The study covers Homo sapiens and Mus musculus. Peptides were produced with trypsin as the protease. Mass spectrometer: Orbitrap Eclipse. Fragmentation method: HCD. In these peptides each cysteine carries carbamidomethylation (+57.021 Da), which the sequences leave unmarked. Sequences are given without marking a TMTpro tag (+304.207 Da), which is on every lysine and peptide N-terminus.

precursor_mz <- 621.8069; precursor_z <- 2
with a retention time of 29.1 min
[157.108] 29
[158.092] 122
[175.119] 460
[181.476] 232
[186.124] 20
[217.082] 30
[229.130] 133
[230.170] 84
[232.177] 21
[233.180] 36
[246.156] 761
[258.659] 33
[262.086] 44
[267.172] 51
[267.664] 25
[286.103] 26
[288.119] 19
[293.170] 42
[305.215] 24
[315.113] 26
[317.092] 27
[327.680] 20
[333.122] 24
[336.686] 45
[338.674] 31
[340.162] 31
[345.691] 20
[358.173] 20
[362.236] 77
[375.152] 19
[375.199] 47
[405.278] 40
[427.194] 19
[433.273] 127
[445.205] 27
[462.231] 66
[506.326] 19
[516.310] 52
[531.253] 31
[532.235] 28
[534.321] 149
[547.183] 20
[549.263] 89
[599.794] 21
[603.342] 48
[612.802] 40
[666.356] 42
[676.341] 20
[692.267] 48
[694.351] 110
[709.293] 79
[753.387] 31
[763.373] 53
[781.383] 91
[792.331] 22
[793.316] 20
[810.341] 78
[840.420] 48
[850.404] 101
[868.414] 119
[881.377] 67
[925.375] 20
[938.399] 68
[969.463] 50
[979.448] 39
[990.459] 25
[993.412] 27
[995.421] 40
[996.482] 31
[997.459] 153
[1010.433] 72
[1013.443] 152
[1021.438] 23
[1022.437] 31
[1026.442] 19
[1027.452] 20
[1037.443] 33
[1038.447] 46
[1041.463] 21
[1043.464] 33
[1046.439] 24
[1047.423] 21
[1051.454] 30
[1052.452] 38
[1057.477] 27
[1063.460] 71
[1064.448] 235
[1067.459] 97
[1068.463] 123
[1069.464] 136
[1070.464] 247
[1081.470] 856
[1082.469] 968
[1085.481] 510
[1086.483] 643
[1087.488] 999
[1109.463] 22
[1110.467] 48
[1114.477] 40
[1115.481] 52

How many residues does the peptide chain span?
Peptide length = 9 residues.

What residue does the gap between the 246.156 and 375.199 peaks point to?
The distance between the peaks is 129.043, which fits the residue mass of glutamate (E), 129.043.

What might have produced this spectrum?
GATCSSEAR
Confidence in the match: confident

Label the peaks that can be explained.
157.108 -> y1-H2O | 158.092 -> y1-NH3 | 175.119 -> y1 | 229.130 -> y2-NH3 | 246.156 -> y2 | 288.119 -> internal-SEA | 305.215 -> intact tag | 315.113 -> internal-ATC-H2O | 333.122 -> internal-ATC | 358.173 -> y3-NH3 | 362.236 -> b1 | 375.152 -> internal-SSEA | 375.199 -> y3 | 405.278 -> a2 | 433.273 -> b2 | 445.205 -> y4-NH3 | 462.231 -> y4 | 506.326 -> a3 | 516.310 -> b3-H2O | 531.253 -> y5-H2O | 532.235 -> y5-NH3 | 534.321 -> b3 | 549.263 -> y5 | 612.802 -> parent-H2O++ | 666.356 -> a4 | 676.341 -> b4-H2O | 692.267 -> y6-NH3 | 694.351 -> b4 | 709.293 -> y6 | 753.387 -> a5 | 763.373 -> b5-H2O | 781.383 -> b5 | 792.331 -> y7-H2O | 793.316 -> y7-NH3 | 810.341 -> y7 | 840.420 -> a6 | 850.404 -> b6-H2O | 868.414 -> b6 | 881.377 -> y8 | 969.463 -> a7 | 979.448 -> b7-H2O | 997.459 -> b7

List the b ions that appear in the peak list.
b1, b2, b3, b4, b5, b6 and b7.

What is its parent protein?
G protein-regulated inducer of neurite outgrowth 3 (Gprin3, Q8BWS5, Mus musculus), residues 265 to 273.